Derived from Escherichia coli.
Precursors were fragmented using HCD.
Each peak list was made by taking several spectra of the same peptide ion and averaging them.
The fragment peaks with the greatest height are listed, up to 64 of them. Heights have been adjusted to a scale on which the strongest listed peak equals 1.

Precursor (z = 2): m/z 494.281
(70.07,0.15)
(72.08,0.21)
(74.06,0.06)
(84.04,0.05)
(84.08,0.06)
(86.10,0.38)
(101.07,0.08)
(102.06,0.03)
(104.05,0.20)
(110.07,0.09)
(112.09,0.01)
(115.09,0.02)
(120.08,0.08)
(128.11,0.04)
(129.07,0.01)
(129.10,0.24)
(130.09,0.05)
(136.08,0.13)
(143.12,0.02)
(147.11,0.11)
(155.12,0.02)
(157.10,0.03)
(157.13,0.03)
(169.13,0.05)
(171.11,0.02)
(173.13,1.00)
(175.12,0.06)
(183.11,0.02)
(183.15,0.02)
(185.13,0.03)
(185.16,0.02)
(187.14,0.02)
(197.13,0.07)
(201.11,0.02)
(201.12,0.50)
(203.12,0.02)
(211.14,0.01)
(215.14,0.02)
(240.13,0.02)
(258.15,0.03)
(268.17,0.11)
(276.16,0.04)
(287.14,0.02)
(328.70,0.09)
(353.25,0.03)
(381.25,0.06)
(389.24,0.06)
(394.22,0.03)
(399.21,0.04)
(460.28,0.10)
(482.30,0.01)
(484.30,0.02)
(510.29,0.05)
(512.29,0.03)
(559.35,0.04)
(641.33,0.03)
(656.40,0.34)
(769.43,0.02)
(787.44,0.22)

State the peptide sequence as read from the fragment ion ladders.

The precursor appears at m/z 494.281 with charge 2+; its neutral mass is 986.547 Da.

y series, C-terminal residue first, counted from water plus a proton (19.018):
y1 147.11: +128.09 = K
y2 276.16: +129.05 = E
y3 389.24: +113.08 = L/I
y4 460.28: +71.04 = A
y5 559.35: +99.07 = V
y6 656.40: +97.05 = P
y7 787.44: +131.04 = M
Intact peptide (MH+) less the final y ion: 200.11 = tentatively L/I + S, or T + V, order unknown

That gives (200.11 Da)MPVALEK; these steps do not settle the rest. L is written for L/I.

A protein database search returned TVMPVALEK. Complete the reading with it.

200.11 Da is TV, whose residues add up to 200.116.
Whole peptide: calculated 986.547 Da, measured 986.547.

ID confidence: firm, 99%
Assigned peaks: a_2 173.13, b_2 201.12, imm L/I 86.10, y_6 656.40, y_1-H2O 129.10, y_7 787.44, imm V 72.08, imm M 104.05, imm P 70.07, y_1 147.11, internal PVA 268.17, y_4 460.28, y_6(2+) 328.70, internal PV 197.13, internal PVAL 381.25, y_3 389.24, imm K-NH3 84.08, a_1 74.06, imm E-H2O 84.04, internal PVALE 510.29, y_1-NH3 130.09, internal PV-CO 169.13, internal MPVA 399.21, y_5 559.35, y_2 276.16, imm E 102.06, y_2-H2O 258.15, internal AL 185.13, internal AL-CO 157.13, y_7(2+) 394.22, internal VA-CO 143.12, internal VA 171.11, b_2-H2O 183.11, y_7-H2O 769.43